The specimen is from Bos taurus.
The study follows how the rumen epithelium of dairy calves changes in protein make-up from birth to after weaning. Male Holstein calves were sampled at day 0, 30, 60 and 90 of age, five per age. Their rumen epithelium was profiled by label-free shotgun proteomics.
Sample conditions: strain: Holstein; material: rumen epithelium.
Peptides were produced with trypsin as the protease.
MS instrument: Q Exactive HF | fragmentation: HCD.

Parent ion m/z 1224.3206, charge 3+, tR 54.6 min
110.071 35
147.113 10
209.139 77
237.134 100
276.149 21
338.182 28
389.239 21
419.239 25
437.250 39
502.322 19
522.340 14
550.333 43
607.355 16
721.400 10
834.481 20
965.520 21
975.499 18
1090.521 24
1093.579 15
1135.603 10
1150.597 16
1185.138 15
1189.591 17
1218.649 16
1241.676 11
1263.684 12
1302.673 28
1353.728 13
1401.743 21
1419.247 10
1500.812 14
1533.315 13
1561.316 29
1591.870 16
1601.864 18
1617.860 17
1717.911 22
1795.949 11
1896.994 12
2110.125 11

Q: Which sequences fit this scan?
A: HVTVIGGGLMGAGIAQVAAATGHTVVLVDQTEDILEK, confident, 99%

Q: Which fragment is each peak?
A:
imm. H	110.071
y1	147.113
a2	209.139
b2	237.134
b3	338.182
y3	389.239
b4-H2O	419.239
b4	437.250
y4	502.322
a5	522.340
b5	550.333
b6	607.355
b8	721.400
b9	834.481
b10	965.520
y8	975.499
y9	1090.521
b12	1093.579
b25²⁺	1135.603
b13	1150.597
b26²⁺	1185.138
y10	1189.591
prec-NH3³⁺	1218.649
b27²⁺	1241.676
b14	1263.684
y11	1302.673
y27²⁺	1353.728
y12	1401.743
y28²⁺	1419.247
y13	1500.812
y32²⁺	1561.316
y14	1601.864
y33²⁺	1617.860
y35²⁺	1717.911
y16	1795.949
y17	1896.994

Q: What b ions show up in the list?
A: b2, b3, b4, b5, b6, b8, b9, b10, b12, b13, b14, b25, b26 and b27.

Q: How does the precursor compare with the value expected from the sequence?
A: The calculated value is m/z 1224.3206, and the resulting error is 0.0 ppm.